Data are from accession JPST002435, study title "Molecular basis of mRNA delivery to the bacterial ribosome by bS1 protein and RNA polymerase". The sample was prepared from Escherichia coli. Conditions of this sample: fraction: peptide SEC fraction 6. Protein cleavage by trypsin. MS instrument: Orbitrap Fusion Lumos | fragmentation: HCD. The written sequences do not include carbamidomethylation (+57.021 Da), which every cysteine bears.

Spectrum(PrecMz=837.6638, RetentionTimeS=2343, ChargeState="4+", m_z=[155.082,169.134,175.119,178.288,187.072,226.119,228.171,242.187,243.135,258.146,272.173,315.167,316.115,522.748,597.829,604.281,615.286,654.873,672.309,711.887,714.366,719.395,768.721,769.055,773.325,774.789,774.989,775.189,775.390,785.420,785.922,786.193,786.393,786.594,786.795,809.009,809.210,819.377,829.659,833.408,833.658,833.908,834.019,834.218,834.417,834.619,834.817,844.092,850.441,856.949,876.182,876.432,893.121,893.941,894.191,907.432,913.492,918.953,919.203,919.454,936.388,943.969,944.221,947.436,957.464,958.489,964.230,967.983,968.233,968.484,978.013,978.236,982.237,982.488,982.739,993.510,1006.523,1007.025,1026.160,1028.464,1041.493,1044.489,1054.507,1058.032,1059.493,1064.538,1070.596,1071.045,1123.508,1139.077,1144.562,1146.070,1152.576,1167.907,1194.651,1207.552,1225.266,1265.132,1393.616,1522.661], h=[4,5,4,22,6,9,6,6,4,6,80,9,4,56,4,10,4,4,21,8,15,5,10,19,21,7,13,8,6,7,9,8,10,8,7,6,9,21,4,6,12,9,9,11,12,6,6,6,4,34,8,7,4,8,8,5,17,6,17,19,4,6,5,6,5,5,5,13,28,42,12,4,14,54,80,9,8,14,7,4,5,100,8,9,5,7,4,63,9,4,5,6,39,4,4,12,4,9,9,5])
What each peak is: 175.119 = y1, 187.072 = int(EG), 226.119 = int(PQ), 228.171 = b2, 243.135 = int(IE), 272.173 = y2, 316.115 = int(EGE), 522.748 = y9++, 597.829 = b11++, 604.281 = y10++, 615.286 = y5, 672.309 = y6, 711.887 = b13++, 714.366 = b19+++, 768.721 = b20+++, 769.055 = b20+++ iso1, 785.420 = b14++, 785.922 = b14++ iso1, 819.377 = y7, 833.408 = p-NH3++++, 833.658 = p-NH3++++ iso1, 833.908 = p-NH3++++ iso2, 856.949 = b15++, 913.492 = b16++, 947.436 = y8, 978.013 = b17++, 993.510 = b9-NH3, 1006.523 = b18++, 1007.025 = b18++ iso1, 1026.160 = b27+++, 1044.489 = y9, 1071.045 = b19++, 1152.576 = b20++, 1194.651 = b11, 1207.552 = y10, 1265.132 = b22++, 1393.616 = y12, 1522.661 = y13
Shortlist:
- VKPIRDEDGLAIDFE(me)IEGEYPQFGNNDPR [strong, 90%]
Modifications: methylation on E15
Molecular formula: C148H223N39O50
Share of listed intensity explained: 51%
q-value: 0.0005
Source protein: Formate acetyltransferase 1 (pflB, P09373)
Taxon: Escherichia coli
Order not fixed by the main ion series: V1-K2, P3-A11, I12-D13, N25-D27